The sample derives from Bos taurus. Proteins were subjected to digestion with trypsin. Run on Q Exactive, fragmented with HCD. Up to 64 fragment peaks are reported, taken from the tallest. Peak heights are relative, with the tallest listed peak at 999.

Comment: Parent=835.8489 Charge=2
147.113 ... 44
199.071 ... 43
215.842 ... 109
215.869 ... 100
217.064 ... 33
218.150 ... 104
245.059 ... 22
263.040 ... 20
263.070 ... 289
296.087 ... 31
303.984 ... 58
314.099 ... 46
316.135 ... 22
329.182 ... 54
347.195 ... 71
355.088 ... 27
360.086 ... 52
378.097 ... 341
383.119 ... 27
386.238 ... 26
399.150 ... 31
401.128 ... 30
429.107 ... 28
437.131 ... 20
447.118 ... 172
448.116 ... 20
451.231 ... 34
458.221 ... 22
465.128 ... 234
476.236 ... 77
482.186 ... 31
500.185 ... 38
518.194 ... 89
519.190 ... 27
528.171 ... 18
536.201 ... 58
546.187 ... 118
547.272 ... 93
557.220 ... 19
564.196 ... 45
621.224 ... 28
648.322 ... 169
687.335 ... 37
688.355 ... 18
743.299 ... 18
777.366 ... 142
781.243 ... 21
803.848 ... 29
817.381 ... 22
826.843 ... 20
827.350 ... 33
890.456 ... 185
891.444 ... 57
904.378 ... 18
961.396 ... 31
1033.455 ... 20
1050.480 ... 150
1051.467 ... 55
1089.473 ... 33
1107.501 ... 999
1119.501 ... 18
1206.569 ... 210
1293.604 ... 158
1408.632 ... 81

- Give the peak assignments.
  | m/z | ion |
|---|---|
| 147.113 | y1 +K |
| 218.150 | y2 +A |
| 347.195 | y3 +E |
| 476.236 | y4 +E |
| 547.272 | y5 +A |
| 648.322 | y6 +T |
| 777.366 | y7 +E |
| 890.456 | y8 +L |
| 1050.480 | y9 +C(cam) |
| 1107.501 | y10 +G |
| 1206.569 | y11 +V |
| 1293.604 | y12 +S |
| 1408.632 | y13 +D |
| 263.070 | b2 +M(ox)D |
| 378.097 | b3 +D |
| 465.128 | b4 +S |
| 564.196 | b5 +V |
| 621.224 | b6 +G |
| 781.243 | b7 +C(cam) |
| 329.182 | y3-H2O |
| 458.221 | y4-H2O |
| 1033.455 | y9-NH3 |
| 199.071 | b2-CH4SO |
| 245.059 | b2-H2O |
| 314.099 | b3-CH4SO |
| 360.086 | b3-H2O |
| 401.128 | b4-CH4SO |
| 447.118 | b4-H2O |
| 546.187 | b5-H2O |
| 557.220 | b6-CH4SO |
| 536.201 | a5 |
| 803.848 | precursor-CH4SO^2 |
| 826.843 | precursor-H2O^2 |
| 827.350 | precursor-H2O^2 13C |

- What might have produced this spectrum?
  M(ox)DDSVGC(cam)LETAEEAK (near certain, 99%)

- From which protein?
  Myosin-9 (MYH9, F1MQ37), residues 1373 to 1387 (shared; other genes: 1).